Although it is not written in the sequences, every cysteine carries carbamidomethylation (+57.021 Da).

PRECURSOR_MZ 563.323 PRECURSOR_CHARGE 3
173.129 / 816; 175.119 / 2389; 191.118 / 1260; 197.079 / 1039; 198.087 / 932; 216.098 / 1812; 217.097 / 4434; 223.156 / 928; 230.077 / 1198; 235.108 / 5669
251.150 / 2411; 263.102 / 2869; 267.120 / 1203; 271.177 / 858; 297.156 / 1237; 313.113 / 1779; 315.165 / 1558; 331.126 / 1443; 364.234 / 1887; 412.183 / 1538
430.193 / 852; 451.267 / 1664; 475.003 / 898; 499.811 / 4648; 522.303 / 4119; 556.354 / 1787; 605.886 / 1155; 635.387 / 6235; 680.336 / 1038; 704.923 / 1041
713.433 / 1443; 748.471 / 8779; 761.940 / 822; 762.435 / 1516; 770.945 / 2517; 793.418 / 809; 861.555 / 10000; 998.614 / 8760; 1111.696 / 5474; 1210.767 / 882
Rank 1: FDNTVLHLLLAYIR 99%
Mods: none
Molecular formula: C80H126N20O20
Backbone bonds with an ion: 11 of 13
Source protein: Vesicle-fusing ATPase (EHI_004640, C4LYS4)
Organism: Entamoeba histolytica
Observed mass: 1686.947 Da
Order not shown by the fragments: N3-T4, Y12-I13
Labelled peaks:
ion	m/z
y1	175.119
int(NT-H2O)	198.087
int(NT)	216.098
int(LH-CO)	223.156
int(DN)	230.077
a2	235.108
int(LH)	251.150
b2	263.102
y2-NH3	271.177
int(NTV-H2O)	297.156
int(DNT-H2O)	313.113
int(NTV)	315.165
int(DNT)	331.126
int(LHL)	364.234
int(DNTV)	430.193
y3	451.267
y8++	499.811
y4	522.303
y9++	556.354
y10++	605.886
y5	635.387
y12-NH3++	704.923
y12++	713.433
y6	748.471
y13-H2O++	761.940
y13-NH3++	762.435
y13++	770.945
y7	861.555
y8	998.614
y9	1111.696
y10	1210.767

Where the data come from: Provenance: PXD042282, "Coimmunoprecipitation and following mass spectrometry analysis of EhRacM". Species: Entamoeba histolytica HM-1:IMSS. Sample details: strain: HM-1:IMSS; material: trophozoites; genotype: empty vector (pEhEx-HA mock); treatment: DSP crosslinking; medium: BIS medium; extract: anti-HA co-immunoprecipitation eluate. Enzyme used for proteolysis: trypsin. MS used: Orbitrap Fusion Lumos.